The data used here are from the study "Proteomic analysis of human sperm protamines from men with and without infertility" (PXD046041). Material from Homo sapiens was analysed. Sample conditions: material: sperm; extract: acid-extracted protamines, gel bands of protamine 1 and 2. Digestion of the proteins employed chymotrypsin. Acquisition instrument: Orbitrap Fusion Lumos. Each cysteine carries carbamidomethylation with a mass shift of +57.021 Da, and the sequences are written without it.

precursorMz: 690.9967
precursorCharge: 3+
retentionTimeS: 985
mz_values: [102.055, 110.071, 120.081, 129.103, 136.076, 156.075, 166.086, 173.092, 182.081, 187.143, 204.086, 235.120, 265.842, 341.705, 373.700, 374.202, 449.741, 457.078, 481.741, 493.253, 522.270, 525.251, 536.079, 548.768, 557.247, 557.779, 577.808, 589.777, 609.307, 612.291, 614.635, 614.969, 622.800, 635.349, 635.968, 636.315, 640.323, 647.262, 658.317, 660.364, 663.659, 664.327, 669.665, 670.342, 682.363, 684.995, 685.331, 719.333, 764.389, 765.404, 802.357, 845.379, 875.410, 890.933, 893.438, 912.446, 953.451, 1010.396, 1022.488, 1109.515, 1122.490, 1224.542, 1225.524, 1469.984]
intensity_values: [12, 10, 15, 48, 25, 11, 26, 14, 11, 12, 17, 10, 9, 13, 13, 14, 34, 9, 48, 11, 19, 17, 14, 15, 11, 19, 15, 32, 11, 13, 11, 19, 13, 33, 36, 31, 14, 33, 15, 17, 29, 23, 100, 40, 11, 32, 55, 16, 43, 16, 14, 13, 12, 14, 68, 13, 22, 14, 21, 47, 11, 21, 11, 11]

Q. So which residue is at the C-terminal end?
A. Phenylalanine (F)

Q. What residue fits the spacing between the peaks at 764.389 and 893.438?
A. The difference is 129.049, which corresponds to glutamate (E), residue mass 129.043.

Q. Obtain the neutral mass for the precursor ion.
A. 2069.968 Da = 3 × (m/z − 1.00728).

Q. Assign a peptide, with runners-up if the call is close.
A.
1. ARKM[Oxidation]KDTDSEEEIREAF, probability 99%

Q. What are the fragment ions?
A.
immonium E: 102.055
immonium F: 120.081
y1: 166.086
b6²⁺: 373.700
b8²⁺: 481.741
y4: 522.270
b9²⁺: 525.251
b10²⁺: 589.777
y5: 635.349
prec-CH4SO³⁺: 669.665
prec-H2O³⁺: 684.995
prec-NH3³⁺: 685.331
y6: 764.389
y7-H2O: 875.410
y7: 893.438
b16²⁺: 953.451
y8: 1022.488
y9: 1109.515
y10: 1224.542

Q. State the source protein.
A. Calmodulin-1 (CALM1, P0DP23), residues 74 to 90.